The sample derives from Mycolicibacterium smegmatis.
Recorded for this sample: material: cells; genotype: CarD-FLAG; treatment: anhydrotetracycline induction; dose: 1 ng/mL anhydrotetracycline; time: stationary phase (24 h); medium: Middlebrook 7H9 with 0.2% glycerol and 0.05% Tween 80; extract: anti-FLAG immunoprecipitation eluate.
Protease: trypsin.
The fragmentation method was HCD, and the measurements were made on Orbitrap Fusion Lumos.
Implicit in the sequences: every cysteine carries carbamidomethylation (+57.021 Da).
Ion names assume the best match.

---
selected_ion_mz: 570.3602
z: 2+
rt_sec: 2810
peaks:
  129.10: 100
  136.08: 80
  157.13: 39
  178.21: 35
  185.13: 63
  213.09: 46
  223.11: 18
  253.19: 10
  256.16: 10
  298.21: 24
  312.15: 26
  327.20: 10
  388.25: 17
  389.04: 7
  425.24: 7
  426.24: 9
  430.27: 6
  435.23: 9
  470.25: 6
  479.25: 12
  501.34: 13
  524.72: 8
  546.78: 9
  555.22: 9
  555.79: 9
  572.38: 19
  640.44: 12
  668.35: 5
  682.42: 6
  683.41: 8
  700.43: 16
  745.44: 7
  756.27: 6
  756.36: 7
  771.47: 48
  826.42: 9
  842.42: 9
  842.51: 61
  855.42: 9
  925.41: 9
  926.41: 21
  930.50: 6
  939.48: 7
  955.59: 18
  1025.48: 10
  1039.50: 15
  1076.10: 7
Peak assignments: 388.25 (y4), 501.34 (y5 +L), 572.38 (y6 +A), 700.43 (y7 +Q), 771.47 (y8 +A), 842.51 (y9 +A), 955.59 (y10 +I), 185.13 (b2 +AL), 298.21 (b3 +I), 129.10 (y1-H2O), 683.41 (y7-NH3), 157.13 (a2), 256.16 (int. IAA)
Call: ALIAAQALGLAK
Assignment confidence: secure, 99%
Molecular formula: C52H94N14O14
Explained intensity: 49%
Cleavages seen: 7 of 11
Species: Mycolicibacterium smegmatis
Order taken from the database: A1-L2, G9-K12